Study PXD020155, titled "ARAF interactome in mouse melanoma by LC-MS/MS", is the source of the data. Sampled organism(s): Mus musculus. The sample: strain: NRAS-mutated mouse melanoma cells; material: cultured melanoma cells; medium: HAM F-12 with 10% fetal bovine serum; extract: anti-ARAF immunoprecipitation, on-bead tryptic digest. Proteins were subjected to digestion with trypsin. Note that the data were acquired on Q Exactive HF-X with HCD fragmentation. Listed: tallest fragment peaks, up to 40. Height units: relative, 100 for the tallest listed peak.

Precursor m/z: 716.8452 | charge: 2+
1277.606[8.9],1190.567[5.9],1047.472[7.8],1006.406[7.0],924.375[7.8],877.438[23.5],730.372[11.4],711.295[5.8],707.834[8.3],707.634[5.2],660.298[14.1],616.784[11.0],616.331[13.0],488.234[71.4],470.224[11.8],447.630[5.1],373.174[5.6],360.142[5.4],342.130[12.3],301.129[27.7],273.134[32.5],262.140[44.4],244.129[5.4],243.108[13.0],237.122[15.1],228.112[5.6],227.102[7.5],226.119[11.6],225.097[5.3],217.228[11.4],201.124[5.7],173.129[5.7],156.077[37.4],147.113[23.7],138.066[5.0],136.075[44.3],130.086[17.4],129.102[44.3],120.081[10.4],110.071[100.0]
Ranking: {"LSGQDVERGTFSH": "80%"}
Matched peaks:
  156.077 y1
  243.108 y2
  1047.472 y9
  616.784 y11 2+
  660.298 y12 2+
  201.124 b2
  1190.567 b11
  1277.606 b12
  138.066 y1-H2O
  225.097 y2-H2O
  173.129 a2
  707.834 precursor-H2O 2+
  110.071 imm(H)
  120.081 imm(F)